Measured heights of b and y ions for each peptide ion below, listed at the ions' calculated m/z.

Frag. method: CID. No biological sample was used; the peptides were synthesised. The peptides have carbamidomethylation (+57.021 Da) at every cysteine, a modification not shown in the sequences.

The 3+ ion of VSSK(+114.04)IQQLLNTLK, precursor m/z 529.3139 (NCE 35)
#1 700.4170 100 "y11++"
#2 588.3715 73 "y5"
#3 701.4556 54 "y6"
#4 829.5142 35 "y7"
#5 499.7851 29 "b8++"
#6 443.2431 28 "b7++"
#7 743.9330 28 "y12++"
#8 629.3617 26 "b5"
#9 475.2875 24 "y4"
#10 379.2138 22 "b6++"
#11 479.2900 19 "y8++"
#12 361.2445 12 "y3"
#13 556.3271 11 "b9++"
#14 757.4203 10 "b6"
#15 415.2607 9 "y7++"
#16 187.1077 7 "b2"
#17 516.2776 6 "b4"
#18 720.4145 6 "b12++"
#19 351.2314 5 "y6++"
#20 885.4789 4 "b7"
#21 294.6894 3 "y5++"
#22 656.9010 3 "y10++"
#23 260.1969 2 "y2"
#24 315.1845 2 "b5++"
#25 613.3486 2 "b10++"
#26 663.8724 2 "b11++"
#27 957.5728 1 "y8"

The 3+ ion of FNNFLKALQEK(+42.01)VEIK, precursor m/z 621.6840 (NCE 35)
#1 801.4667 100 "y13++"
#2 670.9110 43 "y11++"
#3 744.4453 34 "y12++"
#4 787.4560 22 "y6"
#5 858.9696 22 "b14++"
#6 802.4276 19 "b13++"
#7 915.5146 19 "y7"
#8 262.1186 15 "b2"
#9 603.3193 14 "b10++"
#10 614.3690 11 "y10++"
#11 658.4134 11 "y5"
#12 488.3079 9 "y4"
#13 523.2300 8 "b4"
#14 260.1969 7 "y2"
#15 458.2609 7 "y7++"
#16 835.4461 6 "b7"
#17 244.6576 5 "y4++"
#18 376.1616 5 "b3"
#19 389.2395 5 "y3"
#20 550.3215 5 "y9++"
#21 514.8030 4 "y8++"
#22 688.3721 4 "b11++"
#23 948.5302 4 "b8"
#24 474.7687 3 "b8++"
#25 538.7980 3 "b9++"
#26 636.3140 3 "b5"
#27 737.9062 3 "b12++"
#28 764.4090 3 "b6"
#29 394.2316 2 "y6++"
#30 1076.5887 2 "b9"
#31 329.7103 1 "y5++"
#32 1099.6357 1 "y9"

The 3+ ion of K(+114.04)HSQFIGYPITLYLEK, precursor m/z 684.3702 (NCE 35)
#1 538.2696 100 "b8++"
#2 488.7893 56 "y8++"
#3 976.5714 53 "y8"
#4 665.3868 22 "y5"
#5 1075.5320 17 "b8"
#6 428.2272 11 "b6++"
#7 655.3737 11 "y11++"
#8 766.4345 11 "y6"
#9 1196.6561 10 "y10"
#10 570.3210 9 "y9++"
#11 586.7960 8 "b9++"
#12 643.3380 8 "b10++"
#13 750.4039 8 "b12++"
#14 855.4471 7 "b6"
#15 952.9989 7 "b15++"
#16 456.7379 6 "b7++"
#17 879.5186 6 "y7"
#18 912.4686 6 "b7"
#19 552.3028 5 "y4"
#20 904.9827 5 "y15++"
#21 598.8317 4 "y10++"
#22 742.3631 4 "b5"
#23 831.9355 3 "b13++"
#24 888.4776 3 "b14++"
#25 389.2395 2 "y3"
#26 467.2361 2 "b3"
#27 595.2947 2 "b4"
#28 693.8619 2 "b11++"
#29 836.4532 2 "y14++"
#30 1139.6346 2 "y9"
#31 298.1510 1 "b4++"
#32 380.2041 1 "b2"

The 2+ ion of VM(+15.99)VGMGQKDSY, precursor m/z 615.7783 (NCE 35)
#1 984.4455 100 "y9"
#2 885.3771 74 "y8"
#3 697.3151 66 "y6"
#4 525.2413 61 "b10++"
#5 247.1111 52 "b2"
#6 512.2351 41 "y4"
#7 534.2415 32 "b5"
#8 346.1795 27 "b3"
#9 962.4434 27 "b9"
#10 828.3557 23 "y7"
#11 719.3215 20 "b7"
#12 492.7264 19 "y9++"
#13 269.1132 18 "y2"
#14 1049.4755 17 "b10"
#15 481.7253 14 "b9++"
#16 847.4164 12 "b8"
#17 403.2010 11 "b4"
#18 566.2441 10 "y10++"
#19 640.2937 8 "y5"
#20 182.0812 5 "y1"
#21 384.1401 5 "y3"
#22 591.2629 5 "b6"
#23 320.6505 2 "y5++"
#24 443.1922 2 "y8++"
#25 1131.4810 2 "y10"
#26 424.2119 1 "b8++"

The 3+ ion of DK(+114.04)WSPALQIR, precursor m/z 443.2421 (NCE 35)
#1 392.7374 100 "y7++"
#2 416.2616 92 "y3"
#3 349.2214 86 "y6++"
#4 529.3456 76 "y4"
#5 400.1903 74 "b6++"
#6 485.7771 54 "y8++"
#7 456.7323 53 "b7++"
#8 265.1765 37 "y4++"
#9 631.2834 30 "b4"
#10 288.2030 29 "y2"
#11 364.6718 27 "b5++"
#12 799.3734 24 "b6"
#13 358.1721 23 "b2"
#14 600.3828 22 "y5"
#15 520.7616 19 "b8++"
#16 544.2514 18 "b3"
#17 697.4355 16 "y6"
#18 606.8460 15 "y9++"
#19 316.1454 10 "b4++"
#20 577.3036 7 "b9++"
#21 175.1190 6 "y1"
#22 208.6344 5 "y3++"
#23 272.6294 3 "b3++"
#24 300.6950 2 "y5++"
#25 912.4574 2 "b7"
#26 784.4676 1 "y7"

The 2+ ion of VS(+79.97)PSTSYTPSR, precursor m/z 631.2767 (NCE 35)
#1 498.2433 100 "y9++"
#2 995.4792 82 "y9"
#3 460.2514 75 "y4"
#4 623.3148 68 "y5"
#5 581.7424 62 "y10++"
#6 359.2037 61 "y3"
#7 710.3468 53 "y6"
#8 267.0740 35 "b2"
#9 811.3945 19 "y7"
#10 903.3495 19 "b8"
#11 451.1588 17 "b4"
#12 898.4265 13 "y8"
#13 552.2065 7 "b5"
#14 1087.4343 5 "b10"
#15 1162.4777 4 "y10"
#16 262.1510 3 "y2"
#17 355.6770 3 "y6++"
#18 406.2009 2 "y7++"
#19 802.3019 2 "b7"
#20 1000.4023 2 "b9"
#21 364.1268 1 "b3"
#22 639.2385 1 "b6"

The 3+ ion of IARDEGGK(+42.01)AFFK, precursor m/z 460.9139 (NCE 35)
#1 634.3251 100 "y11++"
#2 512.2867 54 "y4"
#3 435.2274 38 "b8++"
#4 598.8066 37 "y10++"
#5 398.7213 33 "y7++"
#6 441.2496 27 "y3"
#7 585.2991 20 "b5"
#8 370.2105 19 "y6++"
#9 456.2565 18 "b4"
#10 617.8144 18 "b11++"
#11 341.2296 17 "b3"
#12 642.3206 13 "b6"
#13 294.1812 12 "y2"
#14 544.2802 11 "b10++"
#15 185.1284 9 "b2"
#16 228.6319 9 "b4++"
#17 796.4352 9 "y7"
#18 147.1128 8 "y1"
#19 682.3923 8 "y5"
#20 739.4138 8 "y6"
#21 293.1532 6 "b5++"
#22 171.1184 4 "b3++"
#23 350.1747 4 "b7++"
#24 470.7460 4 "b9++"
#25 520.7560 4 "y9++"
#26 699.3420 4 "b7"
#27 321.6639 3 "b6++"
#28 147.5943 2 "y2++"
#29 256.6470 2 "y4++"
#30 925.4778 2 "y8"
#31 869.4476 1 "b8"

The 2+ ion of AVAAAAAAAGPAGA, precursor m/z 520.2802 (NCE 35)
#1 455.2613 100 "b6"
#2 372.1878 75 "y5"
#3 514.2620 73 "y7"
#4 585.2991 72 "y8"
#5 668.3726 70 "b9"
#6 656.3362 55 "y9"
#7 443.2249 44 "y6"
#8 597.3355 41 "b8"
#9 384.2242 31 "b5"
#10 526.2984 22 "b7"
#11 315.1663 19 "y4"
#12 725.3940 18 "b10"
#13 893.4839 15 "b12"
#14 727.3734 14 "y10"
#15 242.1499 8 "b3"
#16 313.1870 8 "b4"
#17 798.4105 8 "y11"
#18 950.5054 5 "b13"
#19 869.4476 4 "y12"
#20 171.1128 3 "b2"
#21 822.4468 3 "b11"
#22 218.1135 1 "y3"

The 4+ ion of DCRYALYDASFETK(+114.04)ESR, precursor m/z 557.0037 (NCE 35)
#1 642.2968 100 "y10++"
#2 723.8284 72 "y11++"
#3 482.8880 58 "y11+++"
#4 779.3505 32 "b6"
#5 390.1789 30 "b6++"
#6 780.3704 30 "y12++"
#7 666.2664 26 "b5"
#8 520.5827 22 "y12+++"
#9 584.7833 20 "y9++"
#10 471.7105 19 "b7++"
#11 549.2647 15 "y8++"
#12 633.3315 14 "y4"
#13 333.6368 13 "b5++"
#14 703.9935 13 "y16+++"
#15 529.2240 11 "b8++"
#16 544.2618 10 "y13+++"
#17 650.6499 10 "y15+++"
#18 367.6932 9 "y5++"
#19 391.1936 9 "y3"
#20 505.7487 6 "y7++"
#21 734.3792 6 "y5"
#22 262.1510 5 "y2"
#23 595.2293 5 "b4"
#24 432.1660 4 "b3"
#25 815.8890 4 "y13++"
#26 655.2879 3 "b15+++"
#27 681.7928 3 "b11++"
#28 863.4218 3 "y6"
#29 317.1694 2 "y4++"
#30 428.5336 2 "y10+++"
#31 608.2586 2 "b10++"
#32 684.2985 2 "b16+++"
#33 746.3141 2 "b12++"
#34 796.8380 2 "b13++"
#35 942.4138 2 "b7"
#36 175.1190 1 "y1"
#37 245.4646 1 "y5+++"
#38 276.0649 1 "b2"
#39 288.4788 1 "y6+++"
#40 298.1183 1 "b4++"
#41 564.7426 1 "b9++"
#42 612.2737 1 "b14+++"